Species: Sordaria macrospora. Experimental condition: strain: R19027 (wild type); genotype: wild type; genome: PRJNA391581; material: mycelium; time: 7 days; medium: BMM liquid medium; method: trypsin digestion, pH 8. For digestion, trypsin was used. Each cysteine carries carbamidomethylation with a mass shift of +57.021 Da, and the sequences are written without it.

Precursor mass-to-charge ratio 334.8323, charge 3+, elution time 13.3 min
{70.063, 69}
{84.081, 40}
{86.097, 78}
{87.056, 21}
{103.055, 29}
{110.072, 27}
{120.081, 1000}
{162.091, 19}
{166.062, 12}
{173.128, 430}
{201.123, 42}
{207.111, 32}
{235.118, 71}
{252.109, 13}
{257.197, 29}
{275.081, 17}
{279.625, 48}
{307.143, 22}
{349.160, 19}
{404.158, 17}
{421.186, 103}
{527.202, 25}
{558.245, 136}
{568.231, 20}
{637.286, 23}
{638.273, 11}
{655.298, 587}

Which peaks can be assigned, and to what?
70.06 (imm(P)) | 84.08 (imm(K-NH3)) | 86.10 (imm(L/I)) | 87.06 (imm(N)) | 110.07 (imm(H)) | 120.08 (imm(F)) | 173.13 (SL-CO internal) | 201.12 (SL internal) | 207.11 (a2) | 235.12 (PH internal) | 252.11 (HN internal) | 275.08 (NC internal) | 279.63 (y4^2+) | 307.14 (y2) | 349.16 (PHN internal) | 404.16 (y3-NH3) | 421.19 (y3) | 558.25 (y4) | 638.27 (y5-NH3) | 655.30 (y5)

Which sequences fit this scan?
FSLPHNCK
Certainty: 99%

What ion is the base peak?
It is imm(F) at m/z 120.081: the immonium ion of phenylalanine.

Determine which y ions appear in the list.
y2, y3, y4 and y5.